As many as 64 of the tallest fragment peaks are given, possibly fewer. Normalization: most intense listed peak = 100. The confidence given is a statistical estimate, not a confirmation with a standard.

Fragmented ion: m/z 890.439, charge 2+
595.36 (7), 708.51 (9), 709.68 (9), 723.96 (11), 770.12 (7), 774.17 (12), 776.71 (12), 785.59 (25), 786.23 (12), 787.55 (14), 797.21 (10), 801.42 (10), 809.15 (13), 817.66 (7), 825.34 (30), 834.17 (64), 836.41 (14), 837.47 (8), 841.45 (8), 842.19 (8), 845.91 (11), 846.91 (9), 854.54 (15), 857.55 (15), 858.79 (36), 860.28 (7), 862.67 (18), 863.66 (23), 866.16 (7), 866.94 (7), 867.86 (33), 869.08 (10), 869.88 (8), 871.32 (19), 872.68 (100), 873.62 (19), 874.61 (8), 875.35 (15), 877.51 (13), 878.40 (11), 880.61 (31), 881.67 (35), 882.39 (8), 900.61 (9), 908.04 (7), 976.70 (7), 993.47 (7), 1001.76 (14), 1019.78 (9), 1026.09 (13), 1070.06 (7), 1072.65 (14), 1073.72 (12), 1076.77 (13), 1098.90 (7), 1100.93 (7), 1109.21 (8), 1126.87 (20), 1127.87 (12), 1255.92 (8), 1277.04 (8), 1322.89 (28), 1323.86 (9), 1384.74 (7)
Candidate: IPGQEEFVGDLHHSSK
Estimated confidence: 99%
Modifications: none; Monoisotopic mass: 1778.8588 Da; Share of listed intensity explained: 36%; Bonds covered: 11 of 15; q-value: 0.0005; Measured neutral mass: 1778.863 Da
Peak assignments: y5 (595.36), y6 (708.51), y14²⁺ (785.59), b7 (801.42), b15²⁺ (817.66), y15²⁺ (834.17), y8-H2O (862.67), y8-NH3 (863.66), y8 (880.61), p-H2O²⁺ (881.67), b8 (900.61), b10 (1072.65), b10 iso1 (1073.72), y10 (1126.87), y10 iso1 (1127.87), y11 (1255.92), b12 (1322.89), b12 iso1 (1323.86), y12 (1384.74)

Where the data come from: The analysed material came from Selaginella moellendorffii. Sample conditions: run type: fraction series; material: green tissue; extract: native protein extract, size exclusion chromatography; fraction: SEC fraction 23. enzyme=trypsin. MS used: Orbitrap Fusion Lumos. Low-resolution MS/MS; allow 0.5 m/z on fragment masses.